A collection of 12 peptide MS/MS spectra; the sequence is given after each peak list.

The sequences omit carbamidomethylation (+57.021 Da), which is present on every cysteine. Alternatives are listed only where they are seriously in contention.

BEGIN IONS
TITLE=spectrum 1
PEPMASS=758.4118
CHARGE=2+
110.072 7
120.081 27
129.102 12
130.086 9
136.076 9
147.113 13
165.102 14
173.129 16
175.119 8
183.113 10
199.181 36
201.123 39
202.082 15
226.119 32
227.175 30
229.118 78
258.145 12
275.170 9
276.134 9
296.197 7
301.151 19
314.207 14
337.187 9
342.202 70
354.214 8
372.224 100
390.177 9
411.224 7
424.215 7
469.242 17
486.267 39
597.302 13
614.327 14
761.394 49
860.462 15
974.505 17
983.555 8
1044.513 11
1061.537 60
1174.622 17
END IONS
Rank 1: IDIISNVFQNPQK
Assignment confidence: secure
PTMs: none | Intensity explained: 89% | Bond coverage: 11 of 12
Peak assignments: 372.224 is y(3)+, 229.118 is b(2)+, 342.202 is b(3)+, 1061.537 is y(9)+, 761.394 is y(6)+, 486.267 is y(4)+, 201.123 is a(2)+, 199.181 is int. II-CO, 226.119 is int. PQ, 227.175 is int. II, 120.081 is immonium F, 301.151 is int. SNV, 974.505 is y(8)+, 469.242 is y(4)-NH3+, 1174.622 is y(10)+, 860.462 is y(7)+, 202.082 is int. SN, 314.207 is a(3)+, 614.327 is y(5)+, 597.302 is y(5)-NH3+, 147.113 is y(1)+, 258.145 is y(2)-NH3+, 129.102 is y(1)-H2O+, 1044.513 is y(9)-NH3+, 390.177 is int. FQN, 275.170 is y(2)+, 130.086 is y(1)-NH3+, 276.134 is int. FQ, 354.214 is y(3)-H2O+

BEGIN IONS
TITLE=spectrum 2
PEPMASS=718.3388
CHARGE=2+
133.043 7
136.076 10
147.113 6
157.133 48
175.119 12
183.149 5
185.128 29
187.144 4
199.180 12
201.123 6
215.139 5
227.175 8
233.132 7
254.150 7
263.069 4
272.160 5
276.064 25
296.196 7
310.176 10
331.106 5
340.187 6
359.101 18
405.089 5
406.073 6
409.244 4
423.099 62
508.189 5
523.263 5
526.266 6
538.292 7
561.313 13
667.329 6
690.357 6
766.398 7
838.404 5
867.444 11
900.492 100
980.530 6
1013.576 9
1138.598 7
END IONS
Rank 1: CDM(+15.99)IPIEWVTR
Assignment confidence: secure
PTMs: oxidation on M3 | Intensity explained: 54% | Bond coverage: 6 of 10
Peak assignments: 900.492 is y(7)+, 423.099 is b(3)+, 276.064 is b(2)+, 359.101 is b(3)-CH4SO+, 561.313 is y(4)+, 175.119 is y(1)+, 1013.576 is y(8)+, 133.043 is a(1)+, 340.187 is int. PIE, 690.357 is y(5)+, 201.123 is int. VT, 526.266 is int. PIEW, 405.089 is b(3)-H2O+, 263.069 is int. DM(+15.99)

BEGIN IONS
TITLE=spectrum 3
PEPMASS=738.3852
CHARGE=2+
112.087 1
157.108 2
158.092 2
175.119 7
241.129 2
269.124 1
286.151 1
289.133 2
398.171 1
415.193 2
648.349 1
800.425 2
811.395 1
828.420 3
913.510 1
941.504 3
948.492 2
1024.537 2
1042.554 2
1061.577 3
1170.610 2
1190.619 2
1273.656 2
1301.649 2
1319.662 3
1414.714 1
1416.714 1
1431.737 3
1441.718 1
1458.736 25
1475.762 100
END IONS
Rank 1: REELSNVLTQMR
Assignment confidence: secure
PTMs: none | Intensity explained: 81% | Bond coverage: 9 of 11
Peak assignments: 1475.762 is prec+, 175.119 is y(1)+, 828.420 is b(7)+, 941.504 is b(8)+, 1319.662 is y(11)+, 1061.577 is y(9)+, 1042.554 is b(9)+, 1190.619 is y(10)+, 289.133 is y(2)-NH3+, 157.108 is y(1)-H2O+, 415.193 is b(3)+, 948.492 is y(8)+, 1273.656 is a(11)+, 1170.610 is b(10)+, 1301.649 is b(11)+, 1024.537 is b(9)-H2O+, 158.092 is y(1)-NH3+, 800.425 is a(7)+, 398.171 is b(3)-NH3+, 913.510 is a(8)+, 112.087 is immonium R-NH3, 286.151 is b(2)+, 648.349 is y(5)+, 811.395 is b(7)-NH3+, 269.124 is b(2)-NH3+

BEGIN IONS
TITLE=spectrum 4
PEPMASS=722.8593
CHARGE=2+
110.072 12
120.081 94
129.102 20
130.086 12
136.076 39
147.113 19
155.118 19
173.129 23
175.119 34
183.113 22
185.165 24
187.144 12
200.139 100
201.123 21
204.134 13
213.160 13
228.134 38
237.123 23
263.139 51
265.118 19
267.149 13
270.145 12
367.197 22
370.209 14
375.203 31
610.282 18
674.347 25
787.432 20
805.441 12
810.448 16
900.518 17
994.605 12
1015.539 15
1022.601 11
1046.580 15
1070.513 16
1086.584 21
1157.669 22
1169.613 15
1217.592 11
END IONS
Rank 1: NLFFEALNEYGK
Assignment confidence: secure
PTMs: none | Intensity explained: 46% | Bond coverage: 6 of 11
Peak assignments: 200.139 is a(2)+, 120.081 is immonium F, 136.076 is immonium Y, 228.134 is b(2)+, 375.203 is b(3)+, 367.197 is y(3)+, 129.102 is y(1)-H2O+, 147.113 is y(1)+, 610.282 is y(5)+, 1070.513 is y(9)+, 204.134 is y(2)+, 130.086 is y(1)-NH3+, 1217.592 is y(10)+

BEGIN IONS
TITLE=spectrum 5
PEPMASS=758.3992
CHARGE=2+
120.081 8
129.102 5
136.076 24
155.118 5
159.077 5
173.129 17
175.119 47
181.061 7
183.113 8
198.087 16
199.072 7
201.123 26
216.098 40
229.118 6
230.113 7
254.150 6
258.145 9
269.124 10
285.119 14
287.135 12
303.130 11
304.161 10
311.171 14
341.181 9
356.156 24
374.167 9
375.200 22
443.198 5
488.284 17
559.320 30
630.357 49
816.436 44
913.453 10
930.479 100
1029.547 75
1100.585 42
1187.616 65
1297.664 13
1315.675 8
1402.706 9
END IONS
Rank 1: ISQSAVNWAALAER
Assignment confidence: secure
PTMs: none | Intensity explained: 85% | Bond coverage: 13 of 13 | Organism: Spodoptera frugiperda
Peak assignments: 930.479 is y(8)+, 1029.547 is y(9)+, 1187.616 is y(11)+, 630.357 is y(6)+, 175.119 is y(1)+, 816.436 is y(7)+, 1100.585 is y(10)+, 216.098 is int. SQ, 559.320 is y(5)+, 201.123 is b(2)+, 375.200 is y(3)+, 173.129 is a(2)+, 488.284 is y(4)+, 198.087 is int. SQ-H2O, 285.119 is int. SQS-H2O, 311.171 is b(3)-H2O+, 1297.664 is y(12)-H2O+, 287.135 is y(2)-NH3+, 303.130 is int. SQS, 304.161 is y(2)+, 913.453 is y(8)-NH3+, 1402.706 is y(13)+, 258.145 is int. SAV, 374.167 is int. SQSA, 183.113 is b(2)-H2O+, 1315.675 is y(12)+, 159.077 is int. SA

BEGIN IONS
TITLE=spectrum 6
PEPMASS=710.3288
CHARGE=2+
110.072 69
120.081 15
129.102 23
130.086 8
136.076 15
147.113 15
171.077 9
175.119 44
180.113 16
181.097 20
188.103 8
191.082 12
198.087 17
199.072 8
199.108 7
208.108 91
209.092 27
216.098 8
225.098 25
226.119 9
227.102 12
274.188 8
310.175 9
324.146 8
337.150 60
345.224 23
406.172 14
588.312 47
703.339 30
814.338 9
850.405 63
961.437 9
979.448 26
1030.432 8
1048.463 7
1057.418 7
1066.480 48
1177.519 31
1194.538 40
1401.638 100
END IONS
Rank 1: QPQSEFDNEAVR
Assignment confidence: secure
PTMs: none | Intensity explained: 62% | Bond coverage: 9 of 11 | Organism: Spodoptera frugiperda
Peak assignments: 208.108 is b(2)-H2O+, 850.405 is y(7)+, 337.150 is b(3)-NH3+, 1066.480 is y(9)+, 588.312 is y(5)+, 175.119 is y(1)+, 1194.538 is y(10)+, 1177.519 is y(10)-NH3+, 703.339 is y(6)+, 209.092 is b(2)-NH3+, 979.448 is y(8)+, 345.224 is y(3)+, 198.087 is int. QS-H2O, 120.081 is immonium F, 961.437 is y(8)-H2O+, 226.119 is b(2)+, 814.338 is b(7)-H2O+, 216.098 is int. QS, 188.103 is int. QS-CO, 274.188 is y(2)+, 1048.463 is y(9)-H2O+, 1057.418 is b(9)-H2O+

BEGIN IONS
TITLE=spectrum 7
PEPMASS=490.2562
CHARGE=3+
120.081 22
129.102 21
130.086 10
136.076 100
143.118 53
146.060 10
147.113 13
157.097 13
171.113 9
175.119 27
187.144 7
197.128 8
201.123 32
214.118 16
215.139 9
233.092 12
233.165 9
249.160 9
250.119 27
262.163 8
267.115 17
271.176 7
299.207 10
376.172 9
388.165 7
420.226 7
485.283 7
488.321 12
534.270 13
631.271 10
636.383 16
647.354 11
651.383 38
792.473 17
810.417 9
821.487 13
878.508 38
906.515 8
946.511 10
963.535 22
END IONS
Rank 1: NYDLGNGVVRFSK
Assignment confidence: probable
PTMs: none | Intensity explained: 38% | Bond coverage: 5 of 12
Peak assignments: 136.076 is immonium Y, 250.119 is a(2)+, 120.081 is immonium F, 963.535 is y(9)+, 129.102 is y(1)-H2O+, 792.473 is y(7)+, 636.383 is y(5)+, 147.113 is y(1)+, 946.511 is y(9)-NH3+, 130.086 is y(1)-NH3+, 906.515 is y(8)+

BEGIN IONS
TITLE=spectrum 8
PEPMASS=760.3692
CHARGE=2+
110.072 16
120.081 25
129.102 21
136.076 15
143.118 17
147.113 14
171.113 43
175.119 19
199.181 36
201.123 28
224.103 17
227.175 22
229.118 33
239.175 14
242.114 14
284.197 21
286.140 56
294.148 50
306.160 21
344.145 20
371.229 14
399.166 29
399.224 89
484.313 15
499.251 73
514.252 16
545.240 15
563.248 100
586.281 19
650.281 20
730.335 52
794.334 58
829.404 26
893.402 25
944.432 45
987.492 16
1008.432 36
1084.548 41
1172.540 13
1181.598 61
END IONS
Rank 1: LGLDIDVGSSPGDM(+15.99)K
Assignment confidence: secure
PTMs: oxidation on M14 | Intensity explained: 68% | Bond coverage: 10 of 14
Peak assignments: 563.248 is y(5)+, 399.224 is b(4)+, 499.251 is y(5)-CH4SO+, 794.334 is y(8)+, 286.140 is int. GLD, 730.335 is y(8)-CH4SO+, 294.148 is y(2)+, 944.432 is y(10)-CH4SO+, 171.113 is b(2)+, 1008.432 is y(10)+, 829.404 is y(9)-CH4SO+, 893.402 is y(9)+, 129.102 is y(1)-H2O+, 284.197 is b(3)+, 650.281 is y(6)+, 344.145 is int. DID, 586.281 is y(6)-CH4SO+, 224.103 is int. SPG-H2O, 143.118 is a(2)+, 545.240 is y(5)-H2O+, 242.114 is int. SPG, 147.113 is y(1)+, 371.229 is a(4)+, 1172.540 is y(12)-CH4SO+

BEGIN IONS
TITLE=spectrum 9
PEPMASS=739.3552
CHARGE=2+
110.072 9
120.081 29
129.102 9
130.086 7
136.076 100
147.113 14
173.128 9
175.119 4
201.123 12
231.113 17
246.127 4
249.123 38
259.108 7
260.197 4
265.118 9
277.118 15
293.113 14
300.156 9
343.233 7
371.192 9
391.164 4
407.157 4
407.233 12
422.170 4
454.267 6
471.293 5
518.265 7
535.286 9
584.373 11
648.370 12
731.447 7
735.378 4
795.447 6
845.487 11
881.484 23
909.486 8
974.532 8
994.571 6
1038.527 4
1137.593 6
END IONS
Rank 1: EFYENFLQM(+15.99)LK
Assignment confidence: secure
PTMs: oxidation on M9 | Intensity explained: 77% | Bond coverage: 9 of 10
Peak assignments: 136.076 is immonium Y, 249.123 is a(2)+, 120.081 is immonium F, 277.118 is b(2)+, 293.113 is int. YE, 147.113 is y(1)+, 648.370 is y(5)+, 407.233 is y(3)+, 845.487 is y(7)-CH4SO+, 584.373 is y(5)-CH4SO+, 265.118 is int. YE-CO, 129.102 is y(1)-H2O+, 535.286 is y(4)+, 974.532 is y(8)-CH4SO+, 909.486 is y(7)+, 731.447 is y(6)-CH4SO+, 259.108 is b(2)-H2O+, 130.086 is y(1)-NH3+, 518.265 is y(4)-NH3+, 343.233 is y(3)-CH4SO+, 1137.593 is y(9)-CH4SO+, 795.447 is y(6)+, 471.293 is y(4)-CH4SO+, 260.197 is y(2)+, 391.164 is int. ENF, 407.157 is int. YEN, 422.170 is b(3)-H2O+, 1038.527 is y(8)+

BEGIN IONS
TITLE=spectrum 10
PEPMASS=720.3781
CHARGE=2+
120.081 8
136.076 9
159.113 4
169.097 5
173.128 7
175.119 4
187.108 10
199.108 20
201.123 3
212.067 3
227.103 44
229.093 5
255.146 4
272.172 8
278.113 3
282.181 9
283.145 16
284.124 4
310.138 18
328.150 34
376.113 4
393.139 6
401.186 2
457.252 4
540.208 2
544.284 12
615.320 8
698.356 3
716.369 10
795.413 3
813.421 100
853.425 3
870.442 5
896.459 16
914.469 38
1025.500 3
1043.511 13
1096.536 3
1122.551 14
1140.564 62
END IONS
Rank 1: VSLPETPTASGQPR
Assignment confidence: secure
PTMs: none | Intensity explained: 83% | Bond coverage: 11 of 13 | Organism: Spodoptera frugiperda
Peak assignments: 813.421 is y(8)+, 1140.564 is y(11)+, 227.103 is int. PE, 914.469 is y(9)+, 328.150 is int. PET, 199.108 is int. TP, 310.138 is int. PET-H2O, 1122.551 is y(11)-H2O+, 1043.511 is y(10)+, 544.284 is y(5)+, 187.108 is b(2)+, 716.369 is y(7)+, 282.181 is b(3)-H2O+, 272.172 is y(2)+, 615.320 is y(6)+, 173.128 is int. SL-CO, 169.097 is b(2)-H2O+, 175.119 is y(1)+, 457.252 is y(4)+, 255.146 is y(2)-NH3+, 159.113 is a(2)+, 1025.500 is y(10)-H2O+, 698.356 is y(7)-H2O+, 201.123 is int. SL, 795.413 is y(8)-H2O+

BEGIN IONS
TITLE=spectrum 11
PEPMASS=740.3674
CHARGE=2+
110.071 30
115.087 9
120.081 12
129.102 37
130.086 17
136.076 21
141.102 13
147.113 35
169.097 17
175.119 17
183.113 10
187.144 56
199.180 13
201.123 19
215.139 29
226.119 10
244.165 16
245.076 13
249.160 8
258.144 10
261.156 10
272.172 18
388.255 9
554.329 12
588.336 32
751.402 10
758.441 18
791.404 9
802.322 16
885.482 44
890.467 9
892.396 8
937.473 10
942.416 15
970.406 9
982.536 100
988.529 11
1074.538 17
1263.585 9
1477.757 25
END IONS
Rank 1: LYEHWYPGSSIK
Assignment confidence: probable
PTMs: none | Intensity explained: 29% | Bond coverage: 5 of 11
Peak assignments: 129.102 is y(1)-H2O+, 147.113 is y(1)+, 588.336 is y(6)+, 110.071 is immonium H, 136.076 is immonium Y, 130.086 is y(1)-NH3+, 1074.538 is y(9)+, 751.402 is y(7)+, 937.473 is y(8)+, 892.396 is b(6)+, 249.160 is a(2)+

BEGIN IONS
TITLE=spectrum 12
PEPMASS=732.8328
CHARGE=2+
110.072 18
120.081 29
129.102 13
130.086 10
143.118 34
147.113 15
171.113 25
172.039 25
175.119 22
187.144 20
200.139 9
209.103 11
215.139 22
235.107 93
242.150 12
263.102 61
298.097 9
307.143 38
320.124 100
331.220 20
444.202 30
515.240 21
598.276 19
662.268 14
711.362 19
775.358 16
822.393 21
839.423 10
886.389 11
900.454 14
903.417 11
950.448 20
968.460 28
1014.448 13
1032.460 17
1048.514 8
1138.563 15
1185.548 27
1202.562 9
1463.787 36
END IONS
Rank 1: DFGLEQLM(+15.99)AHCK
Assignment confidence: secure
PTMs: oxidation on M8 | Intensity explained: 77% | Bond coverage: 10 of 11 | Organism: Spodoptera frugiperda
Peak assignments: 320.124 is b(3)+, 235.107 is a(2)+, 263.102 is b(2)+, 307.143 is y(2)+, 143.118 is int. GL-CO, 444.202 is y(3)+, 120.081 is immonium F, 968.460 is y(8)-CH4SO+, 1185.548 is y(10)-NH3+, 171.113 is int. GL, 515.240 is y(4)+, 711.362 is y(6)-CH4SO+, 598.276 is y(5)-CH4SO+, 110.072 is immonium H, 1032.460 is y(8)+, 775.358 is y(6)+, 147.113 is y(1)+, 1138.563 is y(10)-CH4SO+, 662.268 is y(5)+, 1014.448 is y(8)-H2O+, 129.102 is y(1)-H2O+, 242.150 is int. QL, 209.103 is int. AH, 886.389 is y(7)-NH3+, 903.417 is y(7)+, 130.086 is y(1)-NH3+, 839.423 is y(7)-CH4SO+, 1202.562 is y(10)+, 298.097 is int. HC

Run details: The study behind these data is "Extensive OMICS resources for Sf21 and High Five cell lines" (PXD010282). Species in the dataset: Spodoptera frugiperda and Trichoplusia ni. Proteolysis: trypsin. Peaks come from MaxQuant's processed lists, in which most multiply charged fragments are given as 1+.